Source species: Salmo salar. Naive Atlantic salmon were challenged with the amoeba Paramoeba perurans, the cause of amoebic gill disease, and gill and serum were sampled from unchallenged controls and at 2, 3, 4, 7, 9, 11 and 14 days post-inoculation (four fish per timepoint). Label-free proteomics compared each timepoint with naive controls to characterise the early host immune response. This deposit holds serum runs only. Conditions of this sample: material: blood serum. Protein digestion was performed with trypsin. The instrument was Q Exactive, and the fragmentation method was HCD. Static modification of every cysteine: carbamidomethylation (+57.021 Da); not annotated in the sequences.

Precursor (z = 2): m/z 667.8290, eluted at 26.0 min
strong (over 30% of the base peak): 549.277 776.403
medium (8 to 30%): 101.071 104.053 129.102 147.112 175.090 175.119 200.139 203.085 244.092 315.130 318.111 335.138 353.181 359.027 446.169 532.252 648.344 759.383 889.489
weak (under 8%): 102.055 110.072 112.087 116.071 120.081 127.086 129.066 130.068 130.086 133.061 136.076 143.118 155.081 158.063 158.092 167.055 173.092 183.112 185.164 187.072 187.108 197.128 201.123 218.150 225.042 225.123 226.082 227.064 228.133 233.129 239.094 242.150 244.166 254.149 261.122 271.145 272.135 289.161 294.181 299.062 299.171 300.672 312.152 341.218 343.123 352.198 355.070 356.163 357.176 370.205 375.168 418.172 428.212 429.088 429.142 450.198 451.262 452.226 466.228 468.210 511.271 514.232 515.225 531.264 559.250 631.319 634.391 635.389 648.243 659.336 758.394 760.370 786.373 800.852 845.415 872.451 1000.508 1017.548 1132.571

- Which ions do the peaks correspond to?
  175.12 -> y(1) +R, 289.16 -> y(2) +N, 452.23 -> y(3) +Y, 549.28 -> y(4) +P, 648.34 -> y(5) +V, 776.40 -> y(6) +Q, 889.49 -> y(7) +L, 1017.55 -> y(8) +Q, 1132.57 -> y(9) +D, 203.09 -> b(2) +MA, 318.11 -> b(3) +D, 446.17 -> b(4) +Q, 559.25 -> b(5) +L, 786.37 -> b(7) +QV, 158.09 -> y(1)-NH3, 272.14 -> y(2)-NH3, 531.26 -> y(4)-H2O, 532.25 -> y(4)-NH3, 631.32 -> y(5)-NH3, 759.38 -> y(6)-NH3, 429.14 -> b(4)-NH3, 175.09 -> a(2), 418.17 -> a(4), 187.07 -> int. AD, 197.13 -> int. VP, 200.14 -> int. QV-CO, 228.13 -> int. QV, 233.13 -> int. PY-CO, 242.15 -> int. QL, 244.09 -> int. DQ, 261.12 -> int. PY, 315.13 -> int. ADQ, 341.22 -> int. LQV, 357.18 -> int. DQL, 370.21 -> int. QLQ, 375.17 -> int. PYN, 428.21 -> int. ADQL, 101.07 -> Q immonium, 104.05 -> M immonium, 112.09 -> R-NH3 immonium, 136.08 -> Y immonium

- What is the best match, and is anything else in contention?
  MADQLQVPYNR
P(correct): 99%

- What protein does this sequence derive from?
  Multiple inositol polyphosphate phosphatase 1 (LOC106578953, A0A1S3NE73), residues 249 to 259.

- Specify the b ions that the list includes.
  b2, b3, b4, b5 and b7.